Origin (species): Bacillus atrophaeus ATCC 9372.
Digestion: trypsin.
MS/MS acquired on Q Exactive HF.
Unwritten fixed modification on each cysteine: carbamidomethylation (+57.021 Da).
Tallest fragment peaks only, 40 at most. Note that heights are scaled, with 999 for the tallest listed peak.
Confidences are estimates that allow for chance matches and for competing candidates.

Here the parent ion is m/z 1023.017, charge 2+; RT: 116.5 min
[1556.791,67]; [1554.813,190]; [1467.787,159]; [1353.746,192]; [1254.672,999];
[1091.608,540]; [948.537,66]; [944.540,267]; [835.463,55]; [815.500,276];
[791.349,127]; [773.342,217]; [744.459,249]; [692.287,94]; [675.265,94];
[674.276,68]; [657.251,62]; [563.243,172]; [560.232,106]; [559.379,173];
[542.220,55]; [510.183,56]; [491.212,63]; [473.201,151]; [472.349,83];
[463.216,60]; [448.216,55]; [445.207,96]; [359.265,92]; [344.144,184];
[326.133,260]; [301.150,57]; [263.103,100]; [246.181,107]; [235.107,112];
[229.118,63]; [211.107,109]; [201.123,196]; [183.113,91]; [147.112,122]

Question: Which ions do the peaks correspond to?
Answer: y_1 +K = 147.11; y_2 +V = 246.18; y_3 +L = 359.27; y_4 +L = 472.35; y_5 +S = 559.38; y_7 +GQ = 744.46; y_8 +A = 815.50; y_9 +E = 944.54; y_10 +F = 1091.61; y_11 +Y = 1254.67; y_12 +V = 1353.75; y_13 +N = 1467.79; y_14 +S = 1554.81; b_2 +EV = 229.12; b_3 +D = 344.14; b_4 +F = 491.21; b_6 +SN = 692.29; b_7 +V = 791.35; b_2-H2O = 211.11; b_3-H2O = 326.13; b_4-H2O = 473.20; b_5-H2O = 560.23; b_6-H2O = 674.28; b_6-NH3 = 675.27; b_7-H2O = 773.34; a_2 = 201.12; a_4 = 463.22; int FS = 235.11; int DF = 263.10; int SNV = 301.15; int FSNV = 448.22

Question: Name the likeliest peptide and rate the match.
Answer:
1. EVDFSNVYFEAGQSLLVK: 0.99

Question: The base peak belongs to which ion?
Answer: m/z 1254.672 is assigned as y_11, that is, the last 11 residues (YFEAGQSLLVK), charge 1+.

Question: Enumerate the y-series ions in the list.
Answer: y1, y2, y3, y4, y5, y7, y8, y9, y10, y11, y12, y13 and y14.

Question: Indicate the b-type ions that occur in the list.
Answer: b2, b3, b4, b6 and b7.

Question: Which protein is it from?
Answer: Glutamine ABC transporter (Glutamine-binding lipoprotein) (BATR1942_11435, A0ABM5LZH1), residues 128 to 145.